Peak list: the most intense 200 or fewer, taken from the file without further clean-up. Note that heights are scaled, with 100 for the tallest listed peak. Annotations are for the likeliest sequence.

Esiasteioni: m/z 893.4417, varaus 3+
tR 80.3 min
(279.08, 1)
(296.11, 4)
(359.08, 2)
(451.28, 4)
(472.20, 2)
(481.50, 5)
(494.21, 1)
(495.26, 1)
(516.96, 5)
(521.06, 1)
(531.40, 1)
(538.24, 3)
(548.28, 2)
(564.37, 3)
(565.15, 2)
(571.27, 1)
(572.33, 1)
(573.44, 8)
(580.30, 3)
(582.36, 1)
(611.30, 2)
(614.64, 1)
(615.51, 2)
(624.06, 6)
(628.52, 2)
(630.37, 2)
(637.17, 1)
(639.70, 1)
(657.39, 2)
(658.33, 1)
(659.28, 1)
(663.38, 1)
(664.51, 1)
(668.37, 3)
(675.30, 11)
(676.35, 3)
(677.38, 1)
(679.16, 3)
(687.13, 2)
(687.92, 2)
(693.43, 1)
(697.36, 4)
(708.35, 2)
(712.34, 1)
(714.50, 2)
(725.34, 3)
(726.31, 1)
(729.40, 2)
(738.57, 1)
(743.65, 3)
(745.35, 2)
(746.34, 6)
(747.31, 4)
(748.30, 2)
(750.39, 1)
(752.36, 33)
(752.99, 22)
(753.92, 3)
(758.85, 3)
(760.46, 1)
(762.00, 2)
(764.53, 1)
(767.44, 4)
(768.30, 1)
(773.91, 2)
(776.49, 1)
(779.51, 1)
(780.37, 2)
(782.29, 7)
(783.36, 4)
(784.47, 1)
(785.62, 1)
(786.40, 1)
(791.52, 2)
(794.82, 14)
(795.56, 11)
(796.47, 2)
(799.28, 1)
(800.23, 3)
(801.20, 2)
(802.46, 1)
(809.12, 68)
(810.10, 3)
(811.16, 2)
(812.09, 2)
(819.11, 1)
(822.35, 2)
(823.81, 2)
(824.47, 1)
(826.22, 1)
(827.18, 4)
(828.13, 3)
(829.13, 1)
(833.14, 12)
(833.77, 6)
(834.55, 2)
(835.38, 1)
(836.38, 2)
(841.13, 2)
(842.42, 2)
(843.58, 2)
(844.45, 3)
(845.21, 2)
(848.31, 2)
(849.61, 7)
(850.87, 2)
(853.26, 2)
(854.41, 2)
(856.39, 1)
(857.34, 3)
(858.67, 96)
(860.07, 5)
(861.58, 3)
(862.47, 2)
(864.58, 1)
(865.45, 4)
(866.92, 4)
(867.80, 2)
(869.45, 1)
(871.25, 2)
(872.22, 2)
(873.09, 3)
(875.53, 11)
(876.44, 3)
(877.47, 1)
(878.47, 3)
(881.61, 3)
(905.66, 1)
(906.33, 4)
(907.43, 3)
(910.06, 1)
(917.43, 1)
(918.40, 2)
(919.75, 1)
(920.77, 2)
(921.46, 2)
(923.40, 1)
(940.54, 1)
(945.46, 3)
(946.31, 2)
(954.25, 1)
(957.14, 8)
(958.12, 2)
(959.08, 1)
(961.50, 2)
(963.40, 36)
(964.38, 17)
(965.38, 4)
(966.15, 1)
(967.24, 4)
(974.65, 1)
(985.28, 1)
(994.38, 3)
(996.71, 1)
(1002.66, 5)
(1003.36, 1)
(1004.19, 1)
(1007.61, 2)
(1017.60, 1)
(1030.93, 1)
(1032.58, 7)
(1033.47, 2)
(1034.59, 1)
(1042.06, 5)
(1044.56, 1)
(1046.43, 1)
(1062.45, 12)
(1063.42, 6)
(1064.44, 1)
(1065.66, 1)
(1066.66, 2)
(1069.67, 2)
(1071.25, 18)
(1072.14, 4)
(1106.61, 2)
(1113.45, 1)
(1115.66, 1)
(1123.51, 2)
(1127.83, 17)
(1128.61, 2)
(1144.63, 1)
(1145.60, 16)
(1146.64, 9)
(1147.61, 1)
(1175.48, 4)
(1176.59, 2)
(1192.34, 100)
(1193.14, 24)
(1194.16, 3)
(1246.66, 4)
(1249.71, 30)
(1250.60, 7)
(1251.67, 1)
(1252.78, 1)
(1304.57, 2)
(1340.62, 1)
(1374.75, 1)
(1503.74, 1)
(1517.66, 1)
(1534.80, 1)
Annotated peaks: 296.11 = y2, 538.24 = y4, 675.30 = y5, 746.34 = y6, 906.33 = y7, 963.40 = y8, 1062.45 = y9, 1175.48 = y10, 767.44 = y13^2+, 961.50 = b6, 1032.58 = b7, 1145.60 = b8, 573.44 = b8^2+, 1246.66 = b9, 687.92 = b10^2+, 752.36 = b11^2+, 809.12 = b12^2+, 858.67 = b13^2+, 1071.25 = b17^2+, 1127.83 = b18^2+, 1192.34 = b19^2+, 945.46 = y8-18, 676.35 = y5 13C, 747.31 = y6 13C, 964.38 = y8 13C, 1033.47 = b7 13C, 1063.42 = y9 13C, 1146.64 = b8 13C, 1176.59 = y10 13C
Best hit: [TMTpro]-QLGDNEAITQEIVGC[Carbamidomethyl]AHLENY (almost certain, 99%)
Modifications: a TMTpro tag on the N-terminus and carbamidomethylation on C15
Molecular formula: C108[13C]7H181N29[15N]2O40S
Intensity explained: 52%
Bond coverage: 14 of 20
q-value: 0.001
Order not shown by the fragments: Q1-E6, N20-Y21

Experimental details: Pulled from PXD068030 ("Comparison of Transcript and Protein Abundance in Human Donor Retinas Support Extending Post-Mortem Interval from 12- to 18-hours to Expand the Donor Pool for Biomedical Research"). Origin (species): Homo sapiens. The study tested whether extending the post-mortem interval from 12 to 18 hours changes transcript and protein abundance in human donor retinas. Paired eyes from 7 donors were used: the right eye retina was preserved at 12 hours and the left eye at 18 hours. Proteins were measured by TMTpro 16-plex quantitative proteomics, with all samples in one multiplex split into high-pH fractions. The sample: material: retina (macular punch inferior to fovea); mixed in multiplex: post-mortem interval 12 h and 18 h, 7 donors; fraction: high pH fraction 20% acetonitrile. Enzyme used for proteolysis: trypsin. The spectra come from Orbitrap Eclipse, and fragmentation was by CID. Fragment masses are of low resolution, good to about 0.5 m/z.